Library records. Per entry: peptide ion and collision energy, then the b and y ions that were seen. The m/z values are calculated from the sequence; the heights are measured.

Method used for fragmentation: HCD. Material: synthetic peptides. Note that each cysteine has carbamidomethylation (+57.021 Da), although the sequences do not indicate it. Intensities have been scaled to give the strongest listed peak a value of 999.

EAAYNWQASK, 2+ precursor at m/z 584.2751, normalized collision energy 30
147.113	169	y1
201.087	313	b2
234.145	311	y2
272.124	203	b3
305.182	362	y3
433.241	279	y4
448.717	147	y7++
549.230	23	b5
619.320	704	y5
733.363	999	y6
896.426	519	y7
967.463	517	y8
1038.500	28	y9

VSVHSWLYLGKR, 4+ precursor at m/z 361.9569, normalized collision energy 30
175.119	331	y1
180.621	21	y3++
187.108	60	b2
212.121	5	b4++
237.163	129	y4++
303.214	53	y2
318.695	69	y5++
360.235	999	y3
375.237	42	y6++
387.217	178	y9+++
449.251	31	y11+++
468.277	21	y7++
473.319	954	y4
511.793	66	y8++
636.383	608	y5
749.467	196	y6
809.430	6	b7
935.546	74	y7
1022.578	83	y8

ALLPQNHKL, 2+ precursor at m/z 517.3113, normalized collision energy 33
132.102	105	y1
185.128	638	b2
260.197	55	y2
298.213	66	b3
368.709	522	y6++
397.256	74	y3
425.251	166	y7++
511.299	56	y4
639.357	38	y5
736.410	999	y6
849.494	158	y7

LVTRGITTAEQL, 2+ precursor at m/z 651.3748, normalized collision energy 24
132.102	97	y1
213.160	274	b2
260.160	888	y2
314.207	22	b3
389.203	190	y3
421.758	58	b8++
457.277	204	b9++
460.240	96	y4
470.309	82	b4
521.798	704	b10++
545.299	29	y10++
561.288	99	y5
585.828	604	b11++
594.833	10	y11++
640.414	518	b6
662.336	117	y6
741.462	309	b7
832.441	8	y8
842.509	361	b8
913.547	743	b9
988.542	13	y9
1042.589	999	b10
1089.590	111	y10
1170.648	115	b11
1188.658	9	y11

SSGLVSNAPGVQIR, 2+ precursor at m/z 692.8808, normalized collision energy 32
175.071	30	b2
175.119	68	y1
232.093	325	b3
288.203	39	y2
345.177	356	b4
370.724	5	y7++
416.262	170	y3
427.746	2	y8++
444.245	96	b5
471.262	3	y9++
515.330	13	y4
520.796	2	y10++
531.277	17	b6
572.352	44	y5
645.320	10	b7
669.404	966	y6
716.357	51	b8
740.441	265	y7
854.484	256	y8
870.432	2	b10
941.516	999	y9
969.500	3	b11
1040.585	375	y10
1153.669	9	y11
1210.690	15	y12

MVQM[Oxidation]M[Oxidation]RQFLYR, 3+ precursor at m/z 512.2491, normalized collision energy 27
175.119	15	y1
231.116	133	b2
338.182	16	y2
359.175	21	b3
405.177	6	b6++
441.751	24	y6++
451.266	25	y3
506.210	6	b4
515.269	48	y7++
542.740	4	b8++
588.786	227	y8++
598.335	26	y4
652.816	999	y9++
702.350	365	y10++
726.393	10	y5

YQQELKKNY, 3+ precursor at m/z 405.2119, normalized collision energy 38
182.081	999	y1
276.661	42	y4++
292.129	529	b2
296.124	488	y2
333.203	224	y5++
397.724	47	y6++
420.188	115	b3
424.219	976	y3
461.753	36	y7++
516.777	384	b8++
525.783	13	y8++
549.230	30	b4
552.314	707	y4
665.398	223	y5
794.441	146	y6

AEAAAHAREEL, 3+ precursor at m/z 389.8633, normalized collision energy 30
132.102	63	y1
201.087	473	b2
272.124	103	b3
377.696	999	y6++
413.214	503	y7++
448.733	456	y8++
484.251	925	y9++
546.288	182	y4
548.773	189	y10++
617.325	822	y5
754.384	586	y6
825.421	329	y7
896.458	140	y8

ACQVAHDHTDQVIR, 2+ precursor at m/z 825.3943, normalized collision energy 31
175.119	318	y1
232.075	290	b2
288.203	39	y2
360.134	687	b3
387.271	53	y3
459.202	314	b4
515.330	565	y4
530.239	163	b5
560.778	324	y9++
596.297	394	y10++
630.357	70	y5
632.262	63	b11++
645.831	405	y11++
667.298	270	b6
681.796	81	b12++
709.860	197	y12++
731.405	187	y6
782.325	375	b7
789.876	211	y13++
868.464	999	y7
919.384	63	b8
983.490	723	y8
1120.549	972	y9
1135.458	234	b10
1191.587	970	y10
1290.655	163	y11
1418.714	53	y12
1475.670	66	b13